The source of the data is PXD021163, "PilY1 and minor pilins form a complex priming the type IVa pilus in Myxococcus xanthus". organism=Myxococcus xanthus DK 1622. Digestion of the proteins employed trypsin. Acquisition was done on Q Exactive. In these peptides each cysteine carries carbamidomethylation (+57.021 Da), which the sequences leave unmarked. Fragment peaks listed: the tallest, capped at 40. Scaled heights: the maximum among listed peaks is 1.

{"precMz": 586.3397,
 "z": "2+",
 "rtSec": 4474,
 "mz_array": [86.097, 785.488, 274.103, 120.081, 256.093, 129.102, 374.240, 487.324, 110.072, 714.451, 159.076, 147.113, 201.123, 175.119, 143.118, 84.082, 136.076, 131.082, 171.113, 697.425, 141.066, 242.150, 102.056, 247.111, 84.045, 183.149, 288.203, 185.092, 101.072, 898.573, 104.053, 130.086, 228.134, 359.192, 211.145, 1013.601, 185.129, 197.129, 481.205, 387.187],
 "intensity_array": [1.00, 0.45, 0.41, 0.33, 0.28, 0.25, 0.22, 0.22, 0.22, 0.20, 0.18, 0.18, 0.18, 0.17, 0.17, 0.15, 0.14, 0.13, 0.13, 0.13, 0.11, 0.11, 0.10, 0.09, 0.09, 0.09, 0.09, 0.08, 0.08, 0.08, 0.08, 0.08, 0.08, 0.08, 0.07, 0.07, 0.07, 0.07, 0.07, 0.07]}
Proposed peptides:
  ASDLAQVLGGLK (high, 99%)
PTMs: none
Calculated mass: 1170.6608 Da
Explained intensity: 72%
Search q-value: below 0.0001
Protein: Selenide, water dikinase (selD, Q1DAT6)
Location: 27-38
Protein's organism: Myxococcus xanthus
Order taken from the database: A1-S2, Q6-V7, G9-L11
Labelled peaks: {"imm Q-NH3": 84.045, "imm K-NH3": 84.082, "imm L/I": 86.097, "imm Q": 101.072, "y1-H2O": 129.102, "y1-NH3": 130.086, "a2": 131.082, "b2-H2O": 141.066, "internal-LG-CO": 143.118, "y1": 147.113, "b2": 159.076, "internal-LG": 171.113, "internal-LA": 185.129, "internal-QV": 228.134, "b3-H2O": 256.093, "b3": 274.103, "a4": 359.192, "y4": 374.240, "b4": 387.187, "y5": 487.324, "y7-NH3": 697.425, "y7": 714.451, "y8": 785.488, "y9": 898.573, "y10": 1013.601}